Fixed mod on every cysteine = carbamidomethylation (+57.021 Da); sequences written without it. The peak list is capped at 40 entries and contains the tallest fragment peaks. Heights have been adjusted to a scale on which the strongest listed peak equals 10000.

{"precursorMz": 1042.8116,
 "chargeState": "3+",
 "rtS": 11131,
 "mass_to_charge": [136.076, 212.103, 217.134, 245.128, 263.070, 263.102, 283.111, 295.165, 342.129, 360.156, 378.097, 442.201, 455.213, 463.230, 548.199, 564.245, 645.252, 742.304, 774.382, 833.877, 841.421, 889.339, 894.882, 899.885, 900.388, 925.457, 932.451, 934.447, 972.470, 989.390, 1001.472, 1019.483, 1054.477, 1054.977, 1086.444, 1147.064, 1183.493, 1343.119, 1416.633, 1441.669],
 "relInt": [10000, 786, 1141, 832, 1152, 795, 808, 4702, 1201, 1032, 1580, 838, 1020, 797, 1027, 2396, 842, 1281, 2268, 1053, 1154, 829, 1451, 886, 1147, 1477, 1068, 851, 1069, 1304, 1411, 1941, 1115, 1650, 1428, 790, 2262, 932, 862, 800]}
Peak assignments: y2 = 295.165 | y3 = 442.201 | y8 = 989.390 | y9 = 1086.444 | y10 = 1183.493 | y19^2+ = 1054.477 | b2 = 263.102 | b3 = 360.156 | b5 = 564.245 | b7 = 774.382 | b9 = 932.451 | b10 = 1019.483 | b19^2+ = 972.470 | b26^2+ = 1343.119 | b27^2+ = 1416.633 | b10-H2O = 1001.472 | int(PN) = 212.103 | int(PF-CO) = 217.134 | int(PF) = 245.128 | int(DM[Oxidation]) = 263.070 | int(DDM[Oxidation]) = 378.097 | int(PDHL) = 463.230 | int(PGYDD) = 548.199 | int(PPGYDD) = 645.252 | imm(Y) = 136.076 | y19^2+ M+1 = 1054.977
Putative IDs: {"FDPFGPIGTSPPGPNPDHLPPPGYDDM[Oxidation]YL": "very likely"}
Mods: oxidation on M27 | Calculated mass: 3125.4117 Da | Intensity explained: 75% | Cleavages seen: 11 of 28 | Taxon: Homo sapiens | Observed mass: 3125.413 Da | Stretches of unproven order: F1-D2, F4-G5, P6-I7, G8-T9, P11-L19, P22-D26, Y28-L29

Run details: Species sampled: Homo sapiens. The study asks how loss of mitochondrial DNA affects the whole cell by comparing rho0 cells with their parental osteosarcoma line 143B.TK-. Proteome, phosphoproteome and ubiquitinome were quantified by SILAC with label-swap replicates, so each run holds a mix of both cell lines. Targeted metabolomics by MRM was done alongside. The spectra were recorded with HCD fragmentation.